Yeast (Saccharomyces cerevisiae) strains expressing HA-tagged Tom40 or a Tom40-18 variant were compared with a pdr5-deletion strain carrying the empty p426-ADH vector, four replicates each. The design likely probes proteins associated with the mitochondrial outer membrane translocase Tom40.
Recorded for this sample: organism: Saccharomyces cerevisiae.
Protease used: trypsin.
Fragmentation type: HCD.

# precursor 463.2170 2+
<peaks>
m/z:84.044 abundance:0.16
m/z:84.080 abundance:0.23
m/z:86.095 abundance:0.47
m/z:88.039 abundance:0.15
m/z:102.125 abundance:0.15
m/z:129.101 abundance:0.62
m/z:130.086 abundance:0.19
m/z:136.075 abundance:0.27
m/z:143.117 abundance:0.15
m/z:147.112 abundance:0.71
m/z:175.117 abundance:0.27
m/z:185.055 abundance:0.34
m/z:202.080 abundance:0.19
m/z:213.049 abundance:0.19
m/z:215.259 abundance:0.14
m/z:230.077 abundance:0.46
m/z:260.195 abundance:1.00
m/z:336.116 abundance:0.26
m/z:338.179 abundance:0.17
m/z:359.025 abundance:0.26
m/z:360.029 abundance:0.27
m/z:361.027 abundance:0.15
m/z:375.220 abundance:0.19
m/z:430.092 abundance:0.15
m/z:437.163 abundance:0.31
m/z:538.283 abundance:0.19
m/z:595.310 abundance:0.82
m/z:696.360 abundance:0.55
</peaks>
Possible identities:
  DNTGYDLK [0.99]
Mods: none; Formula: C39H60N10O16; Monoisotopic mass: 924.4189 Da; Explained intensity: 75%; Bonds covered: 6 of 7; Observed mass: 924.419 Da
Fragment annotation: y1 at 147.11 | y2 at 260.20 | y3 at 375.22 | y4 at 538.28 | y5 at 595.31 | y6 at 696.36 | b2 at 230.08 | y1-H2O at 129.10 | y1-NH3 at 130.09 | b2-NH3 at 213.05 | a1 at 88.04 | a2 at 202.08 | int. GYD at 336.12 | int. TGYD at 437.16 | Imm-K-NH3 at 84.08 | Imm-L/I at 86.10 | Imm-Y at 136.08